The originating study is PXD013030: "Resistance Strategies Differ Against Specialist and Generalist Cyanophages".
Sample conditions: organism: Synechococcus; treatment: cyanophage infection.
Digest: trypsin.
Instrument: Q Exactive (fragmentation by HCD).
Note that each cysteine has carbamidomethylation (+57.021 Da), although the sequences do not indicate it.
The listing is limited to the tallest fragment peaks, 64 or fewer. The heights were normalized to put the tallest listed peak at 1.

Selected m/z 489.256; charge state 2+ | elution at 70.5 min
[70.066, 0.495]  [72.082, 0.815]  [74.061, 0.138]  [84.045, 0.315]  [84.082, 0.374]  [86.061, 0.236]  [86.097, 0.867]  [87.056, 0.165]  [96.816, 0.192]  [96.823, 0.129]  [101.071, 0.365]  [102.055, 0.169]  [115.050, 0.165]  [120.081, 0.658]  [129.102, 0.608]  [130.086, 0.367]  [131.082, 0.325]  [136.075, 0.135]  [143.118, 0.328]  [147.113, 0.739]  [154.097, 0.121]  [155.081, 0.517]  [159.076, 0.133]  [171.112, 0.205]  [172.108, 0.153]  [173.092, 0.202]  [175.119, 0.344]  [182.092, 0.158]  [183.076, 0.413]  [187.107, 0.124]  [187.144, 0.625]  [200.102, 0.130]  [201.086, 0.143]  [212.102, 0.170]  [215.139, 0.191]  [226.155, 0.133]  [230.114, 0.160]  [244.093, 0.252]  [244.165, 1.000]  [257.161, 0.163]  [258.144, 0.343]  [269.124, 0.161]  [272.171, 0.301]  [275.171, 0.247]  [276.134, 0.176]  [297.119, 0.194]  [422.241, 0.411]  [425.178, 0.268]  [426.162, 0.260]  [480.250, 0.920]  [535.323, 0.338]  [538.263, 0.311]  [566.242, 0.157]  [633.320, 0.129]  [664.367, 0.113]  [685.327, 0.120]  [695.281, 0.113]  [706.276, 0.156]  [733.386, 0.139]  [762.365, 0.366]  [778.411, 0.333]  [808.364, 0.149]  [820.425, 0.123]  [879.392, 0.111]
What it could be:
1) QAGGQ(deam)LFQK | confident
Mods: deamidation on Q5
Chemical formula: C43H68N12O14
Theoretical neutral mass: 976.4978 Da
Backbone bonds with an ion: 6 of 8
Measured neutral mass: 976.497 Da
Residues the ladder does not order: Q1-A2
Labelled peaks:
ion	m/z
precursor-H2O++	480.250
immonium L/I	86.097
y1	147.113
immonium F	120.081
y1-H2O	129.102
b2-NH3	183.076
y3	422.241
immonium K-NH3	84.082
y1-NH3	130.086
a1	101.071
y2-NH3	258.144
y4	535.323
y7	778.411
immonium Q-NH3	84.045
b6-H2O	538.263
b5-H2O	425.178
b5-NH3	426.162
int(GGQ(deam))	244.093
y2	275.171
b4-NH3	297.119
int(FQ)	276.134
int(GG-CO)	87.056
int(GG)	115.050
y2-H2O	257.161
b2-H2O	182.092
a2	172.108
b2	200.102
b7-H2O	685.327
y5	664.367